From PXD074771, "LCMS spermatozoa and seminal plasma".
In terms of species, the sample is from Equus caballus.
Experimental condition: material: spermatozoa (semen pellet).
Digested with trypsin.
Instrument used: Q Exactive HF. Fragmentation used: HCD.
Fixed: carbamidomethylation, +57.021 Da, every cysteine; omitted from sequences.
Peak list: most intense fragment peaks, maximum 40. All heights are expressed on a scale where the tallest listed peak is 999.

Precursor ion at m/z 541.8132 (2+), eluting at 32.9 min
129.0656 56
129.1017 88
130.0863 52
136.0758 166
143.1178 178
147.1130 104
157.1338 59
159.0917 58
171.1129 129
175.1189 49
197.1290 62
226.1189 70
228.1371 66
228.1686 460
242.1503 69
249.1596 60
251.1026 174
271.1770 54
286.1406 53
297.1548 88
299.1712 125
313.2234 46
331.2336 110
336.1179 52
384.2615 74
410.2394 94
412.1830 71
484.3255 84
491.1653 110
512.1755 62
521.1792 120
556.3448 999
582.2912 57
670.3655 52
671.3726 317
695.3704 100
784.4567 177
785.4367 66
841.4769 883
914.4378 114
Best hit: AGLGLDPQALK
Reliability: near certain
PTMs: none; Molecular formula: C48H83N13O15; Calculated mass: 1081.6132 Da; Precursor error: -1.2 ppm; Explained intensity: 65%; From protein: Solute carrier family 9 member B1 (SLC9B1, F6SVC3); Location: 167-177; Taxon: Equus caballus; Order not shown by the fragments: A1-G2, P7-Q8, A9-L10
What each peak is: 556.3448 is y5, 841.4769 is y8, 671.3726 is y6, 143.1178 is internal GL-CO, 784.4567 is y7, 171.1129 is internal GL, 299.1712 is b4, 331.2336 is y3, 147.1130 is y1, 410.2394 is internal PQAL, 297.1548 is internal PQA, 129.1017 is y1-H2O, 412.1830 is internal DPQA, 226.1189 is internal PQ, 242.1503 is b3, 129.0656 is b2, 271.1770 is a4, 286.1406 is internal GLD, 130.0863 is y1-NH3, 313.2234 is y3-H2O